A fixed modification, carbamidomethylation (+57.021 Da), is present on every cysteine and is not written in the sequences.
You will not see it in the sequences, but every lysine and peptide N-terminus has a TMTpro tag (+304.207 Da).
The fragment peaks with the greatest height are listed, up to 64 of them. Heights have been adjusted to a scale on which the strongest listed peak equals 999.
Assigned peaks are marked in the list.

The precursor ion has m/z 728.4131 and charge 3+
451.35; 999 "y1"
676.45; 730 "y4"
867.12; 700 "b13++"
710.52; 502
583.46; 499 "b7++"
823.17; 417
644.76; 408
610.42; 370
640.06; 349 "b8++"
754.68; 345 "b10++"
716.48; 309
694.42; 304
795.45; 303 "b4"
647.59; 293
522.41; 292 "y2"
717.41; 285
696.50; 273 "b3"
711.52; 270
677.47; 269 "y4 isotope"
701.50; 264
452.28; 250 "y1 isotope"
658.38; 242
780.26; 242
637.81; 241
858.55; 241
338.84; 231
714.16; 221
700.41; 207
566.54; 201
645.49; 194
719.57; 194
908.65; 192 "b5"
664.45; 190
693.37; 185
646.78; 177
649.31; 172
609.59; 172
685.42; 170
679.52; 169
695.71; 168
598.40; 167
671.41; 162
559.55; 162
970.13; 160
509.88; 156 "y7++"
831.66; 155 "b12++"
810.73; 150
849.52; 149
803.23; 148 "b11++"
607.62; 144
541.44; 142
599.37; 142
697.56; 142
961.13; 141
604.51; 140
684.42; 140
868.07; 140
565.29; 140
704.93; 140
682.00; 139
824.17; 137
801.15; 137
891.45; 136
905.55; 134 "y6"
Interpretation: N(+0.98)IYVLQELDNPGAK
Posterior probability: 0.95
Molecular formula: C86[13C]14H161N19[15N]4O30; Mass error: +2.0 ppm; Backbone bonds with an ion: 9 of 13; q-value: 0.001; From protein: X-ray repair cross-complementing protein 6 (XRCC6, P12956); Residues whose order the peaks leave open: N1-Y3, Q6-E7, D9-N10

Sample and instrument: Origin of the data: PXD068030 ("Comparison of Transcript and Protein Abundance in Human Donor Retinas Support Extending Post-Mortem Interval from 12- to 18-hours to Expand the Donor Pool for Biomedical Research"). Derived from Homo sapiens. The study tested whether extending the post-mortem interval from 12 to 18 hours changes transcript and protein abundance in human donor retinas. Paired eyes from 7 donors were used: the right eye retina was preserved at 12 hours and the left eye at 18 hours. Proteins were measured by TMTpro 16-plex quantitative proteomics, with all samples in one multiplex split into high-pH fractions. Sample details: material: retina (macular punch inferior to fovea); mixed in multiplex: post-mortem interval 12 h and 18 h, 7 donors; fraction: high pH fraction 27% acetonitrile. The enzyme used for digestion was trypsin. Spectra from Orbitrap Eclipse, fragmentation method CID. Fragment m/z values are accurate only to about 0.5.